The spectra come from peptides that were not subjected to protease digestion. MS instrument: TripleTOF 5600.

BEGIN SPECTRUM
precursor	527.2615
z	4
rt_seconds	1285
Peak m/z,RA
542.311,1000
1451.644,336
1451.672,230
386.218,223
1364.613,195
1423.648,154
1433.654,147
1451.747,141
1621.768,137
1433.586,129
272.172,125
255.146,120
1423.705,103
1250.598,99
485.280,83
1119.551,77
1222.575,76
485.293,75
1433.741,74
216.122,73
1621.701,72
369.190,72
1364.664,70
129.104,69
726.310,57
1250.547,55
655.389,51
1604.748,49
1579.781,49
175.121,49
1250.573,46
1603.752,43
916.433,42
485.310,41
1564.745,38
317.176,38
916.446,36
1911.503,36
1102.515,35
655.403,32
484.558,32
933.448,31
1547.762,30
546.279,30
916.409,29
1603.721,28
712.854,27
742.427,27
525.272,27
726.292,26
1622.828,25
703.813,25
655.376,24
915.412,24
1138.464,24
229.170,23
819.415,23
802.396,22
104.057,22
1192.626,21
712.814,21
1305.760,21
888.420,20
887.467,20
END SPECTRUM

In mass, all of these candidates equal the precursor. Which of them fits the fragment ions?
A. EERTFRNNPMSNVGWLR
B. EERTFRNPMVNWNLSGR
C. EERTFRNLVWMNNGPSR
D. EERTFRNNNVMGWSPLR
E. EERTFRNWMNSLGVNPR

Selected: E, EERTFRNWMNSLGVNPR. The matched b and y ions number 3 for A, 3 for B, 3 for C, 3 for D and 16 for E.

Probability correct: 99%
Interpreted peaks:
175.121	y1
255.146	y2-NH3
272.172	y2
369.190	y3-NH3
386.218	y3
484.558	b11+++
485.280	y4
525.272	y5-NH3
542.311	y5
655.389	y6
742.427	y7
802.396	b6-NH3
819.415	b6
916.433	b7-NH3
933.448	b7
1102.515	b8-NH3
1119.551	b8
1250.573	b9
1364.613	b10
1433.654	b11-H2O
1451.644	b11
1564.745	b12
1603.752	b13-H2O
1604.748	b13-NH3
1621.768	b13